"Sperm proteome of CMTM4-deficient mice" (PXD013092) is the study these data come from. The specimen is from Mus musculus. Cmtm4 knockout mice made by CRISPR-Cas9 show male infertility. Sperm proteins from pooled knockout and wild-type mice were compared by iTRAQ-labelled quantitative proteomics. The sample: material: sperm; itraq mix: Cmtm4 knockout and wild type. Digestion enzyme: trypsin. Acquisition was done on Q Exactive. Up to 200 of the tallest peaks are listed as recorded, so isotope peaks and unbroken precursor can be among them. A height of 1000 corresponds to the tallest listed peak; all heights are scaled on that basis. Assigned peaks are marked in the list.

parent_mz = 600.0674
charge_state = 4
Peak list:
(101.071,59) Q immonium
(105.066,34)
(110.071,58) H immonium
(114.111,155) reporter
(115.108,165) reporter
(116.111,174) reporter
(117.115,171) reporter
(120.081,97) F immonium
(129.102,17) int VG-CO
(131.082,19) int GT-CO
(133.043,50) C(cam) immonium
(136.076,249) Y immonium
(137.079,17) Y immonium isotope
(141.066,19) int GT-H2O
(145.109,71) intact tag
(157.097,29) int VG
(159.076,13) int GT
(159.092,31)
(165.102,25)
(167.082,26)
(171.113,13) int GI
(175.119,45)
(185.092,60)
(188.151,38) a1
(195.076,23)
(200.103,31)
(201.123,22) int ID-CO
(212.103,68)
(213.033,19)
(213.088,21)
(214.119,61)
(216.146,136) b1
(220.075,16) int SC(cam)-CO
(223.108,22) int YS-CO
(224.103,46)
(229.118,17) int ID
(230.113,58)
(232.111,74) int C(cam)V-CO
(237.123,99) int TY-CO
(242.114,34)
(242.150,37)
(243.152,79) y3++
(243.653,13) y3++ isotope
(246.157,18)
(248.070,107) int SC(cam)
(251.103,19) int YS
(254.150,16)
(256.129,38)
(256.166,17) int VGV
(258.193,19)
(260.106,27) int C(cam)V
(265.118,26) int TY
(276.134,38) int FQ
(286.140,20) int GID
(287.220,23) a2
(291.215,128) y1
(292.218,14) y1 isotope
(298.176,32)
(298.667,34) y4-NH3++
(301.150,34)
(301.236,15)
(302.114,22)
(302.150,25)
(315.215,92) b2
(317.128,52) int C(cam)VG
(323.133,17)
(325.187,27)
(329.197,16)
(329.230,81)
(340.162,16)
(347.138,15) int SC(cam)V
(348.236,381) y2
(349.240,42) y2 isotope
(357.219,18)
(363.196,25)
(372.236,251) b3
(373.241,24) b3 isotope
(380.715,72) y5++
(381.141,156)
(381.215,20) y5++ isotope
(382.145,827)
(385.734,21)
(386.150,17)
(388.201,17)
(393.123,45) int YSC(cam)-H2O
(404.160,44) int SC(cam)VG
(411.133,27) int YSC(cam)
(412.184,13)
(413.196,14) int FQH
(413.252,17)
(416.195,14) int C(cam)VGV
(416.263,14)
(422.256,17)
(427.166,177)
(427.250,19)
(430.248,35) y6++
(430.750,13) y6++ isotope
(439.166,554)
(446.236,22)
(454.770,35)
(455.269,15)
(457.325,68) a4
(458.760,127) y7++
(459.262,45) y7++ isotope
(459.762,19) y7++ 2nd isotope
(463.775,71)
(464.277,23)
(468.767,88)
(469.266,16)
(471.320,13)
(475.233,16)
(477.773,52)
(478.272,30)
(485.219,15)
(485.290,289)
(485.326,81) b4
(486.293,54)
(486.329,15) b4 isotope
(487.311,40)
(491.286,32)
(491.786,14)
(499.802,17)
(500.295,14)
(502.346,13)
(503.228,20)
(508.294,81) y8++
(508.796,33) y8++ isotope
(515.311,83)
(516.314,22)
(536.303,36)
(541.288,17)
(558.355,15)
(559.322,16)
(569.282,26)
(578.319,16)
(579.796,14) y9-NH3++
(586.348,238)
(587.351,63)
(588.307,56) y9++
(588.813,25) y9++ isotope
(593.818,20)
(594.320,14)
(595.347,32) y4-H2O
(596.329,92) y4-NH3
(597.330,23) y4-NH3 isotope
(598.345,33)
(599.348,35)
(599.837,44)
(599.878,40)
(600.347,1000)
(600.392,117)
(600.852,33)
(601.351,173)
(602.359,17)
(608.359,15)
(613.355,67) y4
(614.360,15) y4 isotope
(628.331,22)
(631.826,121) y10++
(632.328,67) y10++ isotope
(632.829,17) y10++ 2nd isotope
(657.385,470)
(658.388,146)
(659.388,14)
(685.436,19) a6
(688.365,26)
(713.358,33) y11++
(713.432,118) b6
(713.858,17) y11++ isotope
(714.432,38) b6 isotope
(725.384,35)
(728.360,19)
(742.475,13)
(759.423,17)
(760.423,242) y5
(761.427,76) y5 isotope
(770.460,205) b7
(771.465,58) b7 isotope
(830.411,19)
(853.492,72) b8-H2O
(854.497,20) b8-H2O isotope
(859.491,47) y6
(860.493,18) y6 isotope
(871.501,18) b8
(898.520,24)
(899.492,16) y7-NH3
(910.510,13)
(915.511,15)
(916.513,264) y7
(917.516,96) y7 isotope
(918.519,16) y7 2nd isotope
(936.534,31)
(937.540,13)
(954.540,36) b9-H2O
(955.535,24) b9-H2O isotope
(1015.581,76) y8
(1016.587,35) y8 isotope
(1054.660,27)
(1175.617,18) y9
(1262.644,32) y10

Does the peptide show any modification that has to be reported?
Yes, as follows: an iTRAQ 4-plex tag on the N-terminus, carbamidomethylation on C12 and an iTRAQ 4-plex tag on K20.

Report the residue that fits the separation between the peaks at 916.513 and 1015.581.
The observed gap, 99.068, agrees with the residue mass of valine (V), 99.068.

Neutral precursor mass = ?
M = (m/z − 1.00728) × 4 = 2396.240 Da.

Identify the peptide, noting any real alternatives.
(itraq4)-AVGIDLGTTYSC(cam)VGVFQHGK(itraq4) (very high)

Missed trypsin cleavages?
None present.

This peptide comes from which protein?
Heat shock cognate 71 kDa protein (Hspa8, P63017), residues 6 to 25.

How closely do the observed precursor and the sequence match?
The calculated value is m/z 600.0673, and the resulting error is +0.1 ppm.